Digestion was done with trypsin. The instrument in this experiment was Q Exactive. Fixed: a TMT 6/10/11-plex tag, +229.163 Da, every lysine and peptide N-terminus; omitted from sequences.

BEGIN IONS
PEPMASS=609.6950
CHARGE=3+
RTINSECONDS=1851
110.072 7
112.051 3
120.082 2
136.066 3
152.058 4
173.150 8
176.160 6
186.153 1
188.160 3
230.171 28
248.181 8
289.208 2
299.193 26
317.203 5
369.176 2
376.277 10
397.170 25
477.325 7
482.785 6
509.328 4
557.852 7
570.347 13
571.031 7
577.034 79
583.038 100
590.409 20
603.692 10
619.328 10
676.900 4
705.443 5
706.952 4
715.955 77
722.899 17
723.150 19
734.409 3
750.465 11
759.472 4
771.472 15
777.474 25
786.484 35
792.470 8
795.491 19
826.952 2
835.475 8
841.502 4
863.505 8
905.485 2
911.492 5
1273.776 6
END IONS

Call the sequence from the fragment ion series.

At charge 3+, a precursor m/z of 609.6950 gives a neutral mass of 1826.063 Da.

y series, read from the C-terminus, starting from water plus a proton (19.018):
y1 376.277: +357.259 = K(+229.16)
y2 477.325: +101.048 = T
y3 590.409: +113.084 = L/I
y4 705.443: +115.034 = D
y5 792.470: +87.027 = S
y6 863.505: +71.035 = A
MH+ minus the last y ion: 963.57 = a stretch that the mass alone does not identify

Result: [963.57]ASDLTK, incomplete where a mass is shown. I and L are not distinguished.

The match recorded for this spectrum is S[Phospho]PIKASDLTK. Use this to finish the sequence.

963.57 Da is [TMT6plex]-S[Phospho]PIK[TMT6plex], whose residues add up to 963.556.
Whole peptide: calculated 1826.052 Da, measured 1826.063.

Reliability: firm, 99%
Fragment assignments: 230.171: intact tag | 369.176: a1 | 376.277: y1 | 397.170: b1 | 477.325: y2 | 482.785: b4++ | 509.328: b3-H3PO4 | 570.347: b7-H3PO4++ | 577.034: precursor-H3PO4+++ | 590.409: y3 | 603.692: precursor-H2O+++ | 705.443: y4 | 706.952: y9-H2O++ | 715.955: y9++ | 792.470: y5 | 841.502: PIKASD internal | 863.505: y6